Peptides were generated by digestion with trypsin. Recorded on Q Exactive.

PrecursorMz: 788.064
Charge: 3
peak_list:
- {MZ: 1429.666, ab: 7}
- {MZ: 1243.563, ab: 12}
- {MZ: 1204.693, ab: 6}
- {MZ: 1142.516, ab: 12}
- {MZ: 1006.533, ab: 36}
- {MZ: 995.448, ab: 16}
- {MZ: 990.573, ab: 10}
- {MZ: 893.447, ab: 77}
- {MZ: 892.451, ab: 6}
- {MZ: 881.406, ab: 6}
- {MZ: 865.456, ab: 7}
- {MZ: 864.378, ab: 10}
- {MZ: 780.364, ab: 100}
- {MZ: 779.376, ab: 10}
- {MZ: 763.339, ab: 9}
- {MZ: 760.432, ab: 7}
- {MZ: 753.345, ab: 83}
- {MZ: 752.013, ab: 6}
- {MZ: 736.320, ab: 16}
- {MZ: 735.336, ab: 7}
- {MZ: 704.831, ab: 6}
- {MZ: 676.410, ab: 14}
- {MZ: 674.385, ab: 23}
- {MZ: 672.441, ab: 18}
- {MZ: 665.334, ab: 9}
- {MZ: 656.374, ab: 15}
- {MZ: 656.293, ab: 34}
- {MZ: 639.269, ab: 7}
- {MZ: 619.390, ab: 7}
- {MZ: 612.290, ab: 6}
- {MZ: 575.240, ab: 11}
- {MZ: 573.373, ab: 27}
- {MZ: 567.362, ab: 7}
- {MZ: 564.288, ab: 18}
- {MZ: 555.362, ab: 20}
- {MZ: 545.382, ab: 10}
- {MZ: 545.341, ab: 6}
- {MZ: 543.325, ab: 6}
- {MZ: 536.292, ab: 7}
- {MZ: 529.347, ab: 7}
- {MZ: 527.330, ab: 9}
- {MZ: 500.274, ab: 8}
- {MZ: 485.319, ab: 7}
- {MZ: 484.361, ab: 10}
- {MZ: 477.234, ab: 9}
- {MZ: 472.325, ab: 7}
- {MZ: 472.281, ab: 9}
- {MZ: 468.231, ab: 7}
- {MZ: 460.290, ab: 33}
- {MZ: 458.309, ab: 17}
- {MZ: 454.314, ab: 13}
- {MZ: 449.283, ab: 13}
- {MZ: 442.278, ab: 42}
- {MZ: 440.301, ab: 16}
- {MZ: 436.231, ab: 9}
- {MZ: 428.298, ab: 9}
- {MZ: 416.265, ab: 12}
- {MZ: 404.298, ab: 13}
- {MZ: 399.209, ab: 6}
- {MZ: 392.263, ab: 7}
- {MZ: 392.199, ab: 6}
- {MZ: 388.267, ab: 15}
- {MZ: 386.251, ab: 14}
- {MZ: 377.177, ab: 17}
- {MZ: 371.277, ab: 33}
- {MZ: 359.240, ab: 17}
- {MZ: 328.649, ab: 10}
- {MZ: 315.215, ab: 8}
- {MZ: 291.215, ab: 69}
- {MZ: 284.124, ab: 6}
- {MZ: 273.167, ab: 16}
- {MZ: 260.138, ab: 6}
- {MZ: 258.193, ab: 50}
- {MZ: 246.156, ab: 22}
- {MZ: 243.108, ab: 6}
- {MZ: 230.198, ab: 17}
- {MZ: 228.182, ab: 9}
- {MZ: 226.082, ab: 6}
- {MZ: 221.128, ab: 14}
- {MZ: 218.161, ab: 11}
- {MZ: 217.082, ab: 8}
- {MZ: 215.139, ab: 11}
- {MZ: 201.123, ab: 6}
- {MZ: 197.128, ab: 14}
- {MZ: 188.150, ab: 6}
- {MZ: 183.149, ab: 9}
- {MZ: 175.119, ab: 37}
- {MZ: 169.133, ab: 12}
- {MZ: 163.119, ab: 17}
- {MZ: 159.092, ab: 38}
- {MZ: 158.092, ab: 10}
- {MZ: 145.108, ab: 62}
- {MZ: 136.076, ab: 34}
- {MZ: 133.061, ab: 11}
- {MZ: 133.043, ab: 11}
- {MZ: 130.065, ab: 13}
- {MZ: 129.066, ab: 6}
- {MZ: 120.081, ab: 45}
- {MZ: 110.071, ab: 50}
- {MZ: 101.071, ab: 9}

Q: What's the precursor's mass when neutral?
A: Take the m/z, subtract 1.00728, multiply what remains by 3, and you get 2361.170 Da.

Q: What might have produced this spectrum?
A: [iTRAQ4plex]-QYQTDLLLTFNQPPC[Carbamidomethyl]HSR
ID confidence: almost certain, 99%

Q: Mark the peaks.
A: [(175.119, "y1"), (399.209, "y3"), (656.293, "y5"), (328.649, "y5^2"), (753.345, "y6"), (377.177, "y6^2"), (881.406, "y7"), (995.448, "y8"), (1142.516, "y9"), (1243.563, "y10"), (273.167, "b1"), (436.231, "b2"), (564.288, "b3"), (665.334, "b4"), (780.364, "b5"), (893.447, "b6"), (1006.533, "b7"), (158.092, "y1-NH3"), (639.269, "y5-NH3"), (735.336, "y6-H2O"), (736.320, "y6-NH3"), (864.378, "y7-NH3"), (763.339, "b5-NH3"), (536.292, "a3"), (865.456, "a6"), (197.128, "internal-LT-H2O"), (215.139, "internal-LT"), (217.082, "internal-TD"), (243.108, "internal-NQ"), (101.071, "Imm-Q"), (110.071, "Imm-H"), (120.081, "Imm-F"), (133.043, "Imm-C(cam)"), (136.076, "Imm-Y"), (145.108, "whole tag")]

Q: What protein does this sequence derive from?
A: Ran guanine nucleotide release factor (Rangrf, Q9JIB0), residues 133 to 150.

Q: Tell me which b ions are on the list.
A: b1, b2, b3, b4, b5, b6 and b7.

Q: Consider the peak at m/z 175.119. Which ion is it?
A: The m/z 175.119 peak is y1, meaning the last residue (R), charge 1+.